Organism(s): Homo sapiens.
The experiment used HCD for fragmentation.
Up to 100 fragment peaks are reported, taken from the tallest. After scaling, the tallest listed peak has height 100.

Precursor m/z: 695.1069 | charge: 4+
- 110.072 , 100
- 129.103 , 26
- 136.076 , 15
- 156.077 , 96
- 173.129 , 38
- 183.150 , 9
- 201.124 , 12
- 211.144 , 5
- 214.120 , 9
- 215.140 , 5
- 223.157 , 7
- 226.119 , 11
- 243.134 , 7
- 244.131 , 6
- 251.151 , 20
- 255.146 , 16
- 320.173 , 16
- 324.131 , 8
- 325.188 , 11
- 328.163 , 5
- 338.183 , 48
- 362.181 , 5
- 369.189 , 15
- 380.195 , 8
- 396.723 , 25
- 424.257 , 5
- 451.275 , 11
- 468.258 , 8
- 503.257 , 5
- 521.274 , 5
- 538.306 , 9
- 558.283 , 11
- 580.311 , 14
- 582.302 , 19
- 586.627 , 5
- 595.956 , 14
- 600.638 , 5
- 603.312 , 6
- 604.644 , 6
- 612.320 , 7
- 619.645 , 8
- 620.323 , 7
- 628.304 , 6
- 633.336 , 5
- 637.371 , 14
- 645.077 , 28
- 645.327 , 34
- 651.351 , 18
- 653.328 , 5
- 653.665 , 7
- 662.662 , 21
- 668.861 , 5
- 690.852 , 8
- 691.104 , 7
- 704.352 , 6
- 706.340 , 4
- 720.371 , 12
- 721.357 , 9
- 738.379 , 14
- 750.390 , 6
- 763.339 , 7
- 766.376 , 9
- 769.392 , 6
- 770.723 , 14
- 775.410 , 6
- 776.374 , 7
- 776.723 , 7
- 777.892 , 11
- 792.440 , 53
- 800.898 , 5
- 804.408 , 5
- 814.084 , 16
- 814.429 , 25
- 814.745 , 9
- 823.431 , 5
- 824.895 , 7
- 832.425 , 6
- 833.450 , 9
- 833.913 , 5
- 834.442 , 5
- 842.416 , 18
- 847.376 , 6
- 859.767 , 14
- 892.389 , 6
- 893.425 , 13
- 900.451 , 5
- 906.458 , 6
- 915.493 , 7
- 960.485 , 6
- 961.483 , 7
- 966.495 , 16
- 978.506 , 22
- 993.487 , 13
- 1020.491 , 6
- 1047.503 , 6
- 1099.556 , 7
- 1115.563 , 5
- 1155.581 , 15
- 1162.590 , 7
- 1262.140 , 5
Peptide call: SLHLEASLDKELYYHGEPLNVNVH - almost certain
Theoretical neutral mass: 2776.3820 Da; From protein: Beta-arrestin-2 (ARRB2, P32121); Position in protein: 197-220; Precursor neutral mass: 2776.398 Da
Peaks accounted for: 110.072 H immonium, 136.076 Y immonium, 156.077 y1, 173.129 a2, 183.150 PL-CO internal, 201.124 b2, 211.144 PL internal, 214.120 NV internal, 215.140 LE-CO internal, 223.157 LH-CO internal, 226.119 y4-NH3 2+, 243.134 LE internal, 244.131 DK internal, 251.151 LH internal, 255.146 y2, 320.173 b3-H2O, 324.131 HGE internal, 325.188 PLN internal, 328.163 NVN internal, 338.183 b3, 362.181 HLE-H2O internal, 369.189 y3, 380.195 HLE internal, 396.723 y7 2+, 424.257 PLNV internal, 451.275 b4, 468.258 y4, 558.283 y10 2+, 580.311 b5, 582.302 y5, 600.638 b15 3+, 603.312 b11-H2O 2+, 604.644 y15 3+, 612.320 b11 2+, 619.645 b16 3+, 633.336 b6-H2O, 637.371 PLNVNV internal, 645.077 y22 4+, 645.327 y22 4+ 13C, 651.351 b6, 662.662 b17 3+, 668.861 b12 2+, 690.852 p-NH3 4+, 691.104 p-NH3 4+ 13C, 720.371 b7-H2O, 721.357 y12 2+, 738.379 b7, 750.390 b13 2+, 770.723 b20 3+, 775.410 y7-NH3, 777.892 y13 2+, 792.440 y7, 814.084 y21 3+, 833.450 b8-H2O, 842.416 y14 2+, 859.767 y22 3+, 900.451 b15 2+, 906.458 y15 2+, 960.485 y9-H2O, 961.483 y9-NH3, 966.495 b9, 978.506 y9, 993.487 b17 2+, 1099.556 y19 2+, 1115.563 y10, 1155.581 b20 2+, 1262.140 b22 2+